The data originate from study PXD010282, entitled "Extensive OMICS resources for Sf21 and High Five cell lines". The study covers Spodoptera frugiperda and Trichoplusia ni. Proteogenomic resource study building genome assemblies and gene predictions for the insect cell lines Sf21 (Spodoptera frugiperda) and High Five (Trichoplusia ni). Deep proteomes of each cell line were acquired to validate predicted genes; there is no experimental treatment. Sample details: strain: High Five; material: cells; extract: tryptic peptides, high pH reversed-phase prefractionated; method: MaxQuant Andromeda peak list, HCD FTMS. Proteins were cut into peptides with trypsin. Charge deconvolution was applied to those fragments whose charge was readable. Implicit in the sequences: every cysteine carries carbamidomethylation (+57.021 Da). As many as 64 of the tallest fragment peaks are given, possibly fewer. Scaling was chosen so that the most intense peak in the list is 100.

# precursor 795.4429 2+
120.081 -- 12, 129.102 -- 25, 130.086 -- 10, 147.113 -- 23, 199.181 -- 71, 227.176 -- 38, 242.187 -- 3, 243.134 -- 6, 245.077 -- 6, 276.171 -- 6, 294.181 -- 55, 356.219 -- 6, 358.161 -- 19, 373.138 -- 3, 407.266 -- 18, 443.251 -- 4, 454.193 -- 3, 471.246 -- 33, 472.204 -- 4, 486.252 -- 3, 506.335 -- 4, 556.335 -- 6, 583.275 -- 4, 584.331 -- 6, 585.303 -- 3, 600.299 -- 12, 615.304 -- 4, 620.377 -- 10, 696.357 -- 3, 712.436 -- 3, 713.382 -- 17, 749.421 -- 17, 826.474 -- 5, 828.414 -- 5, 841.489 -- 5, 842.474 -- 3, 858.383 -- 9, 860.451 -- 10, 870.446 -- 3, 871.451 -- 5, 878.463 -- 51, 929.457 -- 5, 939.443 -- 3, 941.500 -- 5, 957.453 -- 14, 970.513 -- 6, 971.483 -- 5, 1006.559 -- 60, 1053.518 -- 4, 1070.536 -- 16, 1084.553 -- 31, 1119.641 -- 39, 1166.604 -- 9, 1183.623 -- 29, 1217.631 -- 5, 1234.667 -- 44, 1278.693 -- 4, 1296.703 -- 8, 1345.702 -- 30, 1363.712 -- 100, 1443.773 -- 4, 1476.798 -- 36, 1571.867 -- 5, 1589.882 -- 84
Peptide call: IIEDLKEENVLFK [99%]
Molecular formula: C73H120N16O23
Mass error: +0.0 ppm
Cleavages seen: 12 of 12
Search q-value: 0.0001
Source protein: Geminin (LOC113498846, A0A7E5W2R0)
Position in protein: 109-121
Species: Trichoplusia ni
Measured neutral mass: 1588.871 Da
Order not shown by the fragments: none
Assigned peaks:
120.081 → imm. F
129.102 → y1-H2O
130.086 → y1-NH3
147.113 → y1
199.181 → a2
227.176 → b2
242.187 → internal LK
243.134 → internal IE
245.077 → internal ED
276.171 → y2-H2O
294.181 → y2
356.219 → b3
358.161 → internal IED
373.138 → internal EEN
407.266 → y3
443.251 → a4
471.246 → b4
472.204 → internal EENV
506.335 → y4
556.335 → a5
584.331 → b5
620.377 → y5
713.382 → b12-H2O²⁺
749.421 → y6
860.451 → y7-H2O
878.463 → y7
970.513 → b8
1006.559 → y8
1084.553 → b9
1119.641 → y9
1166.604 → b10-NH3
1183.623 → b10
1234.667 → y10
1278.693 → b11-H2O
1296.703 → b11
1345.702 → y11-H2O
1363.712 → y11
1443.773 → b12
1476.798 → y12
1589.882 → precursor